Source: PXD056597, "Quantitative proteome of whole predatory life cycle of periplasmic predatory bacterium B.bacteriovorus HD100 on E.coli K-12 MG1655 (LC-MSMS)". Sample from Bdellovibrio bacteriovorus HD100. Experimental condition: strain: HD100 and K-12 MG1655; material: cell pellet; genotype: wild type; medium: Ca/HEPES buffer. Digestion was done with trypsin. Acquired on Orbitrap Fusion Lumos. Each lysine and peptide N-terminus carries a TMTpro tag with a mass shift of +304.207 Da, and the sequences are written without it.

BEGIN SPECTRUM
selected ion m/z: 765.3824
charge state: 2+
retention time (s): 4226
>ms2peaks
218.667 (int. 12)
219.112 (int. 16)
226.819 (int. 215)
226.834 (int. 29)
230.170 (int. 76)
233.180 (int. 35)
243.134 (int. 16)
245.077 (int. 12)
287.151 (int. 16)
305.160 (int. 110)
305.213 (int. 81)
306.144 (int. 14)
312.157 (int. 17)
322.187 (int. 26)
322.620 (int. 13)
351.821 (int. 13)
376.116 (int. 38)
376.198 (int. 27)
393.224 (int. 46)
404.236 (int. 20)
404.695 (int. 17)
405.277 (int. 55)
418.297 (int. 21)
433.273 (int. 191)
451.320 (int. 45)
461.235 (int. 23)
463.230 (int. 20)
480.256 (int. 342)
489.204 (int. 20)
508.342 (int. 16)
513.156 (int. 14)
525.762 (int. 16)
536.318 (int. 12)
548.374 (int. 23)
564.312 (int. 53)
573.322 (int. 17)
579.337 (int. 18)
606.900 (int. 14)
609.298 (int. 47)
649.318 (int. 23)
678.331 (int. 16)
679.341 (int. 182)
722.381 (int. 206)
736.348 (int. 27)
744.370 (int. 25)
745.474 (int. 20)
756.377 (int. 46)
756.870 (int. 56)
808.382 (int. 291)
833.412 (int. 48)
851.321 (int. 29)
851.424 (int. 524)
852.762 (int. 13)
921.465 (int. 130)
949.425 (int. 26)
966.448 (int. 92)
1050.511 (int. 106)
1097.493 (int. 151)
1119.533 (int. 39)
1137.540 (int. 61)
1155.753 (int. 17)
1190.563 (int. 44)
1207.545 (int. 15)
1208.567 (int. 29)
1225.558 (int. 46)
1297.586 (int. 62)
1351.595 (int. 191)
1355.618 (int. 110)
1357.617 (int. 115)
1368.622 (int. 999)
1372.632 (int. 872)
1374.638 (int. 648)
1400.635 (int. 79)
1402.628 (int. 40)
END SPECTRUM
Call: QMDELESAFR - secure
Elemental formula: C59[13C]7H105N15[15N]2O22S | Calculated mass: 1528.7516 Da | Intensity explained: 44% | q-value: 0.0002 | Protein match: Pyruvate carboxylase (Bd3861, Q6MGR3) | Position in protein: 175-184 | Measured neutral mass: 1528.750 Da | Residues the ladder does not order: F9-R10
Identified fragments: {"219.112": "internal AF", "243.134": "internal EL", "245.077": "internal DE", "305.160": "y2-NH3", "305.213": "whole tag", "306.144": "internal SAF", "322.187": "y2", "376.116": "internal MDE", "376.198": "y3-NH3", "393.224": "y3", "405.277": "a1", "433.273": "b1", "463.230": "y4-NH3", "480.256": "y4", "489.204": "internal MDEL", "536.318": "a2", "564.312": "b2", "609.298": "y5", "679.341": "b3", "722.381": "y6", "756.377": "prec-H2O++", "756.870": "prec-NH3++", "808.382": "b4", "833.412": "y7-H2O", "851.424": "y7", "921.465": "b5", "949.425": "y8-NH3", "966.448": "y8", "1050.511": "b6", "1097.493": "y9", "1119.533": "b7-H2O", "1137.540": "b7", "1190.563": "b8-H2O", "1208.567": "b8"}